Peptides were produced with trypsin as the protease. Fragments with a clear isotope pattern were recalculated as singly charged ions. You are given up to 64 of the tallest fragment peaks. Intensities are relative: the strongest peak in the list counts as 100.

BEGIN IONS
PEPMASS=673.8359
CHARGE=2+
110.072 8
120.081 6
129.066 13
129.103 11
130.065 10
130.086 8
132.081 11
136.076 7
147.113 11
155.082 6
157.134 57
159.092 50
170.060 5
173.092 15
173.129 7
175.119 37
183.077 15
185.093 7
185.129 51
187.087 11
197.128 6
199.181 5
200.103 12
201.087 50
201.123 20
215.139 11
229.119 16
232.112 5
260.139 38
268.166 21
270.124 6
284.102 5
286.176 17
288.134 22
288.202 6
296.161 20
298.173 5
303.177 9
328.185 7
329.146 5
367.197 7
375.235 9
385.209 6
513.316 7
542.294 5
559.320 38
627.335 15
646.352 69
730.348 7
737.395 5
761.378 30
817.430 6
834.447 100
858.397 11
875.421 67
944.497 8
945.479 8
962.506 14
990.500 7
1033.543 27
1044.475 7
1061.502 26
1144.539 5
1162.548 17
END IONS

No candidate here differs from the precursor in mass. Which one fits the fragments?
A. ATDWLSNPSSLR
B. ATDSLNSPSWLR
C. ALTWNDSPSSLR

Result: C, ALTWNDSPSSLR.

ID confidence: 99%
Peak identities:
646.352 y(6)
875.421 y(8)
157.134 a(2)
185.129 b(2)
159.092 W immonium
559.320 y(5)
260.139 TW-CO internal
175.119 y(1)
761.378 y(7)
1061.502 y(9)
288.134 TW internal
268.166 b(3)-H2O
201.123 SL internal
286.176 b(3)
1162.548 y(10)
215.139 LT internal
858.397 y(8)-NH3
375.235 y(3)
173.129 SL-CO internal
1044.475 y(9)-NH3
185.093 SP internal
288.202 y(2)
197.128 LT-H2O internal
270.124 TW-H2O internal
385.209 PSSL internal
1144.539 y(10)-H2O
542.294 y(5)-NH3